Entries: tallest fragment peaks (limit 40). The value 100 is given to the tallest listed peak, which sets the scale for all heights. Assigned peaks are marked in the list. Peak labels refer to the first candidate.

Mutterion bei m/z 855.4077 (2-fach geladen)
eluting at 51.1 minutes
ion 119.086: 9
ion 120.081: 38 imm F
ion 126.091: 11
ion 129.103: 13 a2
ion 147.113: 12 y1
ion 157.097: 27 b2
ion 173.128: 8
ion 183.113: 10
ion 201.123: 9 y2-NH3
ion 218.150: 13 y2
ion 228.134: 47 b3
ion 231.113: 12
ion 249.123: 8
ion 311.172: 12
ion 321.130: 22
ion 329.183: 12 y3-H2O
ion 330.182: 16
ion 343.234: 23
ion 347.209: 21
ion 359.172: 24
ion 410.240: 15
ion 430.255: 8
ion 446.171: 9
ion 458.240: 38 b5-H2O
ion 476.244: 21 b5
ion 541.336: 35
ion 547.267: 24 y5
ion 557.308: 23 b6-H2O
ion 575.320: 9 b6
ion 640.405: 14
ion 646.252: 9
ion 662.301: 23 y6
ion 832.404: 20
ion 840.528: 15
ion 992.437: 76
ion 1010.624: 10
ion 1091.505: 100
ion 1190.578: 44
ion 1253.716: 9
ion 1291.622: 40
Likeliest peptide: VGAFTVVC[Carbamidomethyl]K[Malonyl]DAEEAK - 99%
PTMs: carbamidomethylation on C8 and malonylation on K9
Elemental formula: C73H116N18O27S
Bond coverage: 8 of 14
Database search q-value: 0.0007
From protein: Aspartate aminotransferase, mitochondrial (Got2, P05202)
Taxon: Mus musculus

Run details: The sample material stems from Mus musculus. Sample details: material: liver; genotype: Acsf3 knockdown (sh-Acsf3); time: 21 hour; extract: anti-malonyl-lysine antibody enrichment; spike-in: heavy SILAC liver reference mix. The peptides result from digestion with trypsin. Mass spectrometer: Orbitrap Exploris 480. Fragmentation method: HCD.